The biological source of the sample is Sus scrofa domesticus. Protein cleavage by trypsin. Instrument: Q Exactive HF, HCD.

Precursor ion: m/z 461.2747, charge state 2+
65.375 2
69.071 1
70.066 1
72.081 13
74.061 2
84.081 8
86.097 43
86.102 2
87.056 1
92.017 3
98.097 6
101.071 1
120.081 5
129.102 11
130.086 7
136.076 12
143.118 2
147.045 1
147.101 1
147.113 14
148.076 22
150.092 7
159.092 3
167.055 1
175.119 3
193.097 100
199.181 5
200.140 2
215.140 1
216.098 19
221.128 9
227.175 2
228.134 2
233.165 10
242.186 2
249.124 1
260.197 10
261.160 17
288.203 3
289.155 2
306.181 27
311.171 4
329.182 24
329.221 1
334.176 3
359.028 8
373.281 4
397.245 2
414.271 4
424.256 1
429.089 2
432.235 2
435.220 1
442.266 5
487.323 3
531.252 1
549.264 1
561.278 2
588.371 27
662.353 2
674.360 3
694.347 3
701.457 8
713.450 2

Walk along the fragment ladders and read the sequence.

The precursor appears at m/z 461.2747 with charge 2+; its neutral mass is 920.535 Da.

Series: y; read from: C-terminus; start: water plus a proton (19.018):
y1 147.113: +128.095 = K
y2 260.197: +113.084 = L/I
y3 373.281: +113.084 = L/I
y4 487.323: +114.042 = N
y5 588.371: +101.048 = T
y6 701.457: +113.086 = L/I
How far from the last y ion to MH+? 220.09 = Y with the terminal +57.02

b fragments, read from the N-terminus, starting with one proton (1.007):
b 334.176: +333.169 = an open gap
b 435.220: +101.044 = T
b 549.264: +114.044 = N
b 662.353: +113.089 = L/I
Taking water and the last b ion from MH+ leaves 241.18 = a mass that would fit K + L/I

Matched to (+57.02)-YITNLLK, 920.533 Da calc. Telling L from I takes more than these masses.

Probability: 85%
Peak labels:
a(1)	193.097
Imm-L/I	86.097
a(2)	306.181
y(5)	588.371
internal-ITN	329.182
internal-TN	216.098
y(1)	147.113
Imm-Y	136.076
y(1)-H2O	129.102
y(2)	260.197
Imm-K-NH3	84.081
y(6)	701.457
y(1)-NH3	130.086
internal-ITNL	442.266
internal-LL-CO	199.181
y(3)	373.281
internal-ITN-H2O	311.171
y(4)	487.323
b(2)	334.176
internal-NL-CO	200.140
internal-NL	228.134
Imm-T	74.061
b(5)	662.353
y(2)-H2O	242.186
internal-LL	227.175
b(4)	549.264
internal-IT	215.140
Imm-N	87.056
b(3)	435.220
b(4)-H2O	531.252